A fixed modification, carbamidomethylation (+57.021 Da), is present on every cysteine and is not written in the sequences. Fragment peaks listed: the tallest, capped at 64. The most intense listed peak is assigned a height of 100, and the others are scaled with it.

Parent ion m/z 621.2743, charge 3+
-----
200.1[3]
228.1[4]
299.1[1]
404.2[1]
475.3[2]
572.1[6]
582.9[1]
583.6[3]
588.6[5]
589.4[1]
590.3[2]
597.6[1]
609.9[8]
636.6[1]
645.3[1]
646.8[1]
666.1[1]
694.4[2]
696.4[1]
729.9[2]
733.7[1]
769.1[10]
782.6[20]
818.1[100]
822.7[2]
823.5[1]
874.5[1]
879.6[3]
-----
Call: NLAGDVIGT[Phospho]RT[Phospho]EAADAK
Probability: 0.99
Mods: phosphorylation on T9 and phosphorylation on T11
Chemical formula: C70H122N22O33P2
Calculated mass: 1860.8020 Da
Cleavages seen: 6 of 16
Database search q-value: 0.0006
Neutral mass: 1860.801 Da
Order not fixed by the main ion series: G4-I7, G8-E12, A13-D15, A16-K17
Explained peaks: 228.1 -> b2; 583.6 -> y16^3; 590.3 -> y10^2; 694.4 -> b12^2; 769.1 -> y15-98^2; 782.6 -> y14^2; 818.1 -> y15^2; 822.7 -> b15^2; 823.5 -> b9-98

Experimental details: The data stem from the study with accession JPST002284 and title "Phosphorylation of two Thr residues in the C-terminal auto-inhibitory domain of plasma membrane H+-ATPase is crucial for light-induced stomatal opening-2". Source organism: Arabidopsis thaliana. Sample details: material: guard cell protoplasts; extract: phosphopeptide enrichment (HAMMOC titania). The protease here was trypsin. Run on LTQ Orbitrap. MS2 resolution: low (0.5 m/z tolerance).